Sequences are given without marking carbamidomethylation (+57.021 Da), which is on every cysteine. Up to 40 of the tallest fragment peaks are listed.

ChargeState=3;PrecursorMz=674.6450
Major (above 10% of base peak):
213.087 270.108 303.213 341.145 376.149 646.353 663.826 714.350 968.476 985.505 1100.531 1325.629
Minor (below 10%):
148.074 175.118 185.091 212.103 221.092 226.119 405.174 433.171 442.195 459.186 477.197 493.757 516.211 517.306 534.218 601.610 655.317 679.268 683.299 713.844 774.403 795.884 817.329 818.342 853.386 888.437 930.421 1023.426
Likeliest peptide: YGPDYTPQDPNQEVDKR
Confidence: very strong, 99%
Close rivals: none
Chemical formula: C87H128N24O32
Calculated monoisotopic mass: 2020.9126 Da
Error: +0.3 ppm
Explained intensity: 80%
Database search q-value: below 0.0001
Source protein: N-acetyltransferase domain-containing protein (SMACR_00780, A0A8S8ZZ45)
Position in protein: 100-116
Precursor neutral mass: 2020.913 Da
Order not fixed by the main ion series: Y1-G2, P3-D4, P7-Q8, V14-D15
Annotated peaks: 175.118 -> y1, 303.213 -> y2, 517.306 -> y4, 646.353 -> y5, 774.403 -> y6, 888.437 -> y7, 985.505 -> y8, 1100.531 -> y9, 1325.629 -> y11, 713.844 -> y12++, 221.092 -> b2, 433.171 -> b4, 968.476 -> y8-NH3, 679.268 -> b6-H2O, 405.174 -> a4, 185.091 -> internal PD-CO, 212.103 -> internal PN, 213.087 -> internal PD, 226.119 -> internal PQ, 270.108 -> internal GPD, 341.145 -> internal PQD, 376.149 -> internal PDY, 442.195 -> internal TPQD, 477.197 -> internal PDYT, 683.299 -> internal PNQEVD

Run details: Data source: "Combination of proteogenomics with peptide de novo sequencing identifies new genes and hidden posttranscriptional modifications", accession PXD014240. The biological source of the sample is Sordaria macrospora. Mycelium ground in liquid nitrogen, buffer extraction, ethanol precipitation, trypsin or GluC digestion; fractionated peptides on Ultimate 3000 nanoLC with Q Exactive HF, or unfractionated on Orbitrap Fusion Lumos for label-free quantification and PRM; PEAKS searches. The sample: strain: R19027 (wild type); genotype: wild type; genome: PRJNA391581; material: mycelium; time: 7 days; medium: BMM liquid medium; method: trypsin digestion, pH 8. The digest was prepared with trypsin.